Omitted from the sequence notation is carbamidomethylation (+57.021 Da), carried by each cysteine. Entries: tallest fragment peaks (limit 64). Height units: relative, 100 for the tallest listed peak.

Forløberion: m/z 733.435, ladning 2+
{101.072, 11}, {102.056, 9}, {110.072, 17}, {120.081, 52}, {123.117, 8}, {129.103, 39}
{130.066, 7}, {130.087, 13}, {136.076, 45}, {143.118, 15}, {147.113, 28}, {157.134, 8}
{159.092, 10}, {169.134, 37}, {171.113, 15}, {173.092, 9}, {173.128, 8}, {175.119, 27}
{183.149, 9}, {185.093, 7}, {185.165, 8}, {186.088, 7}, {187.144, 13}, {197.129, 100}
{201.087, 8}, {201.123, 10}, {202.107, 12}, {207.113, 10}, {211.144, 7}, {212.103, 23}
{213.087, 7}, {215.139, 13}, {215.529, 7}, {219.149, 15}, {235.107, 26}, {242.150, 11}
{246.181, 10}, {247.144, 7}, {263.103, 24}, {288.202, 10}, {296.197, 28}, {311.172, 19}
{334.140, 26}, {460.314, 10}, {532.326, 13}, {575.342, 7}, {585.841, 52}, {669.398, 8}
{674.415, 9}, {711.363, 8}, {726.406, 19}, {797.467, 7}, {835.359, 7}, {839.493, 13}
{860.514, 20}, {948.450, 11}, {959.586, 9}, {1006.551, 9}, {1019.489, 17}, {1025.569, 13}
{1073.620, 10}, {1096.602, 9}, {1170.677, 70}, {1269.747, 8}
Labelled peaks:
y1	147.113
y2	246.181
y4	460.314
y5	575.342
y6	674.415
y8	860.514
y9	959.586
y10	1073.620
y11	1170.677
y11++	585.841
y12	1269.747
b2	197.129
b3	296.197
b10	1006.551
y1-H2O	129.103
y1-NH3	130.087
a2	169.134
int. VPN	311.172
What it could be:
* VPVPNVSVVDLTVK (0.99)
Elemental formula: C67H116N16O20
Calculated monoisotopic mass: 1464.8552 Da
Backbone bonds with an ion: 10 of 13
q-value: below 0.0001
Protein's organism: Ectocarpus siliculosus
Measured neutral mass: 1464.855 Da
Order not shown by the fragments: V1-P2, S7-V8, L11-T12

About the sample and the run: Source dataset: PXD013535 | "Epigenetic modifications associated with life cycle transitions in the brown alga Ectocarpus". Species sampled: Ectocarpus siliculosus. Sample conditions: strain: Ec32; material: histones from isolated nuclei; extract: acid-extracted histones, SDS-PAGE gel band, protease digest. Protease: trypsin. Instrument used: Q Exactive HF-X. Fragmentation used: HCD.